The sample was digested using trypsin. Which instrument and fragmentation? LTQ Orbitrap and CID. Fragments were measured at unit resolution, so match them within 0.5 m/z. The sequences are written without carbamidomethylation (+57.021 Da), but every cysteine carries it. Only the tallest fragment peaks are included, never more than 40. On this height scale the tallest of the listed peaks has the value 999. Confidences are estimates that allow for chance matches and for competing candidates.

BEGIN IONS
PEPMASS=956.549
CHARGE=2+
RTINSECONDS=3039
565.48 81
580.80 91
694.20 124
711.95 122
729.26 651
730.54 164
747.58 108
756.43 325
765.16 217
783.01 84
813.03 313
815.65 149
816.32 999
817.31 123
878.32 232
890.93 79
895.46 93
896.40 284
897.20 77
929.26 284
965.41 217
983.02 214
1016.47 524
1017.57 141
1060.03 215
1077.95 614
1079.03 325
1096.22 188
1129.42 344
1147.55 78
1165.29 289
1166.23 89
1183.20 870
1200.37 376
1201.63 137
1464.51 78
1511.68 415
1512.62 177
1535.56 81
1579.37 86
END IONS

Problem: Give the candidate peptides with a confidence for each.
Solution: SSILPTIALSISPLADSAR, probability 99%

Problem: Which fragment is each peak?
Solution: y7 = 729.26 | y8 = 816.32 | y9 = 929.26 | y10 = 1016.47 | y11 = 1129.42 | y11^2+ = 565.48 | y12 = 1200.37 | y15 = 1511.68 | y15^2+ = 756.43 | y16^2+ = 813.03 | b9 = 896.40 | b15 = 1464.51 | b7-18 = 694.20 | b8-18 = 765.16 | b9-18 = 878.32 | b10-18 = 965.41 | y8 isotope = 817.31 | b9 isotope = 897.20 | y10 isotope = 1017.57 | y15 isotope = 1512.62

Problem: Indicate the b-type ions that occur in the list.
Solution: b9 and b15.